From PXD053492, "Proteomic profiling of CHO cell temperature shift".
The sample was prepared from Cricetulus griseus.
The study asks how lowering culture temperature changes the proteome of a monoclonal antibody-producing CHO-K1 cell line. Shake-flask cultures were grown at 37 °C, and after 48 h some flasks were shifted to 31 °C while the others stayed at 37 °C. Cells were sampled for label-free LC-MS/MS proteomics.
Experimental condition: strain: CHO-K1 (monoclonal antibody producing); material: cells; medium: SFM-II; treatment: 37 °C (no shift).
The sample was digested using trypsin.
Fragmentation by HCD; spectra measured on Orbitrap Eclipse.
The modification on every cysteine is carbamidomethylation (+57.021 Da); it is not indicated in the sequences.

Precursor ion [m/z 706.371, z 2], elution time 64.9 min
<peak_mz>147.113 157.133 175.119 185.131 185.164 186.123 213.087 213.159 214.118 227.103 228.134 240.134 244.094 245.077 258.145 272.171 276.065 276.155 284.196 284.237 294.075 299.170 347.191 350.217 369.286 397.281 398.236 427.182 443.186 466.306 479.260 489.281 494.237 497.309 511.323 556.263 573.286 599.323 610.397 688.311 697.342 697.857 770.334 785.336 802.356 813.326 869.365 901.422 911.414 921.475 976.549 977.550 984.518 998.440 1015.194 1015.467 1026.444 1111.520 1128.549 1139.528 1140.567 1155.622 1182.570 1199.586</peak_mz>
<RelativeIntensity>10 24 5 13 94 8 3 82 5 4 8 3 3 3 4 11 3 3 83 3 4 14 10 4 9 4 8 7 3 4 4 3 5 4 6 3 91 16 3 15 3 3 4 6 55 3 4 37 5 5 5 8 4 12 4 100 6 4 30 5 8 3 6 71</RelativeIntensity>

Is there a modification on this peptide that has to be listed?
No, there is none to report.

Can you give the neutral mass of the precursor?
With 1.00728 as the proton mass, (m/z − 1.00728) × 2 = 1410.727 Da.

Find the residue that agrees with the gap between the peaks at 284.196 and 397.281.
For a gap of 113.085, the match is leucine or isoleucine (L/I), with residue mass 113.084.

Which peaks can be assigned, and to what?
147.11	y1+
276.16	y2+
347.19	y3+
573.29	y5+
688.31	y6+
802.36	y7+
901.42	y8+
1015.47	y9+
1128.55	y10+
1199.59	y11+
213.16	b2+
284.20	b3+
397.28	b4+
511.32	b5+
610.40	b6+
258.15	y2-H2O+
556.26	y5-NH3+
785.34	y7-NH3+
998.44	y9-NH3+
1111.52	y10-NH3+
1182.57	y11-NH3+
185.16	a2+
369.29	a4+
697.86	precursor-NH3++
186.12	NV-CO internal
213.09	DP internal
214.12	NV internal
227.10	PE internal
228.13	IN internal
299.17	AIN internal
398.24	AINV internal
427.18	PEAE internal
443.19	NVND internal

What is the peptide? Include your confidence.
VIAINVNDPEAEK 99%

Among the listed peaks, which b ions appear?
b2, b3, b4, b5 and b6.

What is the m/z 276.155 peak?
The peak at m/z 276.155 is y2+: the last 2 residues (EK), charge 1+.

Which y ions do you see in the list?
y1, y2, y3, y5, y6, y7, y8, y9, y10 and y11.

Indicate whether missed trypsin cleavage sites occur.
There are none.